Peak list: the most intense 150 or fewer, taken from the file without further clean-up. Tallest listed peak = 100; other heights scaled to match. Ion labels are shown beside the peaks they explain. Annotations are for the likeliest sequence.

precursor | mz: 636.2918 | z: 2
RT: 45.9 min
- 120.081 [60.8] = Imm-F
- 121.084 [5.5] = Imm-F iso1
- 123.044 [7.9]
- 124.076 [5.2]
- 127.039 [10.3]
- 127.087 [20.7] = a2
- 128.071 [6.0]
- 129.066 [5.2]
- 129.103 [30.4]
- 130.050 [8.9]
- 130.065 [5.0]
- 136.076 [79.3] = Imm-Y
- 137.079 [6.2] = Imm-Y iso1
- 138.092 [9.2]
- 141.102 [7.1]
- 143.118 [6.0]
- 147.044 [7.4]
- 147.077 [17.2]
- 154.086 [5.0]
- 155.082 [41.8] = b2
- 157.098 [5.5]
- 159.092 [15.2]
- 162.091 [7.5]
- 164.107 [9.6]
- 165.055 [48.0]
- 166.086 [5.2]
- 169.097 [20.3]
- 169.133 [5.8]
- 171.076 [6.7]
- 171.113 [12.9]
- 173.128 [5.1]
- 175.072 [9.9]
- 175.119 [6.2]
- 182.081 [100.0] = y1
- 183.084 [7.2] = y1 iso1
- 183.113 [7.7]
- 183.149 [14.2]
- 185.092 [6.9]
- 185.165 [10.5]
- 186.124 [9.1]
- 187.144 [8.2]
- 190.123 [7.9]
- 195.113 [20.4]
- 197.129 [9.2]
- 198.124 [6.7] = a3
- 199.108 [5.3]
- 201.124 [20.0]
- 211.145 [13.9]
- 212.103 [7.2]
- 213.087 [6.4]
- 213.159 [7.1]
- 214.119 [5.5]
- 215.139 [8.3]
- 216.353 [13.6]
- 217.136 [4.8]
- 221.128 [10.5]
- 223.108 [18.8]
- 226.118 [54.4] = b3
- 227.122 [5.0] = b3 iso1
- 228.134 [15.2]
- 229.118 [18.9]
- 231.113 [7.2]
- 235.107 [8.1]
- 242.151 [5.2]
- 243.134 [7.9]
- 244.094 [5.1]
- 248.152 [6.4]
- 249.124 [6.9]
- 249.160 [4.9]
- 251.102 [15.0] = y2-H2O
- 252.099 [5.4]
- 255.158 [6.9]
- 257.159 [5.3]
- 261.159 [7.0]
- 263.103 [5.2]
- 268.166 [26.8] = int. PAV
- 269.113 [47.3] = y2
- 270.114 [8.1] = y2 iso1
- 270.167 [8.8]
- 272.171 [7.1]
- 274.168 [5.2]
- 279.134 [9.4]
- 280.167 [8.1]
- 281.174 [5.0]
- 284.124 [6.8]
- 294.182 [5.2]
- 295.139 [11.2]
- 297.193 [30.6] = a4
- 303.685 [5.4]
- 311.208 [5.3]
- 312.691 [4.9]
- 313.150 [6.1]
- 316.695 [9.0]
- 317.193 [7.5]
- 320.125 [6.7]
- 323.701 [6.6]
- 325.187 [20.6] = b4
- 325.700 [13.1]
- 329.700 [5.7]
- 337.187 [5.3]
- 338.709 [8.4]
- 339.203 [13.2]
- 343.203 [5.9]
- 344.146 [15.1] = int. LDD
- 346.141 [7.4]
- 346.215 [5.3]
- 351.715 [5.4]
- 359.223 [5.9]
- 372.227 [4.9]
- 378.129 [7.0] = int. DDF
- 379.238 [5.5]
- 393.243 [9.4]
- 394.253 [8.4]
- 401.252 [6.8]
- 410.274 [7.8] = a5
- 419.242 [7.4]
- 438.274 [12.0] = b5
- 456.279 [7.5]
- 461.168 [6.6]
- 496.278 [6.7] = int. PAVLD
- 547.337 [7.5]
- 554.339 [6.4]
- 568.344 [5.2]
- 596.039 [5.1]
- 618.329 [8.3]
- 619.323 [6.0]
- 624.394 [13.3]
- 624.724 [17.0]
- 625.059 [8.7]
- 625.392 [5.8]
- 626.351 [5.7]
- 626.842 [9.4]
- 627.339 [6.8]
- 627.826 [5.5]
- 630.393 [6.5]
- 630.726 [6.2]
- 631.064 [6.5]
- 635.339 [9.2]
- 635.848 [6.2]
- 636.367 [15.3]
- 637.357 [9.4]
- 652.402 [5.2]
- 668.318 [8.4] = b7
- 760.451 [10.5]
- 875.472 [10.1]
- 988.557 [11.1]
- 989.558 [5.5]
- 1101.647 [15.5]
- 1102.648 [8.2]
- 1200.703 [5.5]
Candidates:
#1 GPAVLDDFTSSY [99%]
Elemental formula: C57H82N12O21
Monoisotopic mass: 1270.5717 Da
Precursor error: -2.1 ppm
Matched intensity: 35%
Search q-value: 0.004
Cleavage: one end was not made by the enzyme
Order not shown by the fragments: G1-P2, F8-S10

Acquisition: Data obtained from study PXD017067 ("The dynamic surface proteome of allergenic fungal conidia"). Recorded for this sample: organism: Alternaria alternata; material: resting conidia. Cleaved with trypsin. Instrument of acquisition: Q Exactive.